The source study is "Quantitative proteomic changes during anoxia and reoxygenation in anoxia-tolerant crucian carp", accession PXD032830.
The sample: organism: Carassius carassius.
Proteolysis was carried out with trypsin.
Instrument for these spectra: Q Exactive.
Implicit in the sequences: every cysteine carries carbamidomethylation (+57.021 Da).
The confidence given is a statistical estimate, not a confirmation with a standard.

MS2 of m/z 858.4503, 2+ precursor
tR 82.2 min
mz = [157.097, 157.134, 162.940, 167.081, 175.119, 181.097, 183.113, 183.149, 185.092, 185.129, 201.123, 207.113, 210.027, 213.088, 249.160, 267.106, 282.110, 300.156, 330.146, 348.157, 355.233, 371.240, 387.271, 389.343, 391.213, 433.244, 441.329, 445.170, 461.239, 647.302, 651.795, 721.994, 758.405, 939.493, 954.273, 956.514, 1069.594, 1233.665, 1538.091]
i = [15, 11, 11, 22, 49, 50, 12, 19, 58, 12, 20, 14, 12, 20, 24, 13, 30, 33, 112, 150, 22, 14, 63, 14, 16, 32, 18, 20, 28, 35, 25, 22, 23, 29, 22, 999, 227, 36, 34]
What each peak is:
internal-PS-CO	157.097
a2+	157.134
internal-PS-H2O	167.081
y1+	175.119
internal-PS	185.092
b2+	185.129
internal-DP	213.088
b3+	300.156
internal-PSY-H2O	330.146
internal-PSY	348.157
y3+	387.271
internal-PSYL	461.239
b6+	647.302
y6+	758.405
y8-NH3+	939.493
y8+	956.514
y9+	1069.594
Matches:
#1 IADPSYLPTQQDVLR (confidence 0.99)
PTMs: none; Share of listed intensity explained: 80%; Cleavages seen: 7 of 14; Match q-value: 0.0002